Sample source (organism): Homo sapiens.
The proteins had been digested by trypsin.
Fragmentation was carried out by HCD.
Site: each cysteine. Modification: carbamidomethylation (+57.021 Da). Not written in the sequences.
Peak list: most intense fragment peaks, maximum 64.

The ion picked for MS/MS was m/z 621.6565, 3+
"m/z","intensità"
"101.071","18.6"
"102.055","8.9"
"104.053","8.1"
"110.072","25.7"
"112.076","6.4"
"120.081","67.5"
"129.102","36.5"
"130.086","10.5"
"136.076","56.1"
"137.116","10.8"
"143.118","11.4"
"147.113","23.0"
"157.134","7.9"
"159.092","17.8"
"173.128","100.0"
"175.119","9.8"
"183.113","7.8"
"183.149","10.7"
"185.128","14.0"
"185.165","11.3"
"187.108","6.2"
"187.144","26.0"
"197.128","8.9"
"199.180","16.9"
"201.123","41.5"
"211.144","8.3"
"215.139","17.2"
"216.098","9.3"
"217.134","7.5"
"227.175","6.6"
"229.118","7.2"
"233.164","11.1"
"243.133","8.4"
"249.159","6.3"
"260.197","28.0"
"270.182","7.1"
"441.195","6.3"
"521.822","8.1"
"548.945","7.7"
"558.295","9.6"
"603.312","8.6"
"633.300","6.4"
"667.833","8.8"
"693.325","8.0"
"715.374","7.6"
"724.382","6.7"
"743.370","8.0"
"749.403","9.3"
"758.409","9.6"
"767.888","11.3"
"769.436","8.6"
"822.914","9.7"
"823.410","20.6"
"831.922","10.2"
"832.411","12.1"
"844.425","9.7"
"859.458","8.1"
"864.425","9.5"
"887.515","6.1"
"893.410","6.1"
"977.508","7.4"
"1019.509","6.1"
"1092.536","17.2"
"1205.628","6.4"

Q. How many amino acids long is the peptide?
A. Length: 16 residues.

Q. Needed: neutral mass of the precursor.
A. The value is 1861.948 Da, the product of (m/z − 1.00728) and 3.

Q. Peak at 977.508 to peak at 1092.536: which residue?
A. Observed 115.028, residue mass 115.027, matched to aspartate (D).

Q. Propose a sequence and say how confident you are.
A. TVQSLEIDLDSMRN[+0.9840]LK (confident)

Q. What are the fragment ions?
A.
- y1, 147.113
- y2, 260.197
- y6, 749.403
- y7, 864.425
- y8, 977.508
- y9, 1092.536
- y10, 1205.628
- y10 2+, 603.312
- y11 2+, 667.833
- y12 2+, 724.382
- y13 2+, 767.888
- y14 2+, 831.922
- b2, 201.123
- y1-H2O, 129.102
- y1-NH3, 130.086
- y12-H2O 2+, 715.374
- y14-H2O 2+, 822.914
- y14-NH3 2+, 823.410
- b2-H2O, 183.113
- a2, 173.128
- Q immonium, 101.071
- E immonium, 102.055
- M immonium, 104.053

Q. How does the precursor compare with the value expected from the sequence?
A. The computed m/z is 621.6558; the error is therefore +1.1 ppm.

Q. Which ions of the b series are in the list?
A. b2.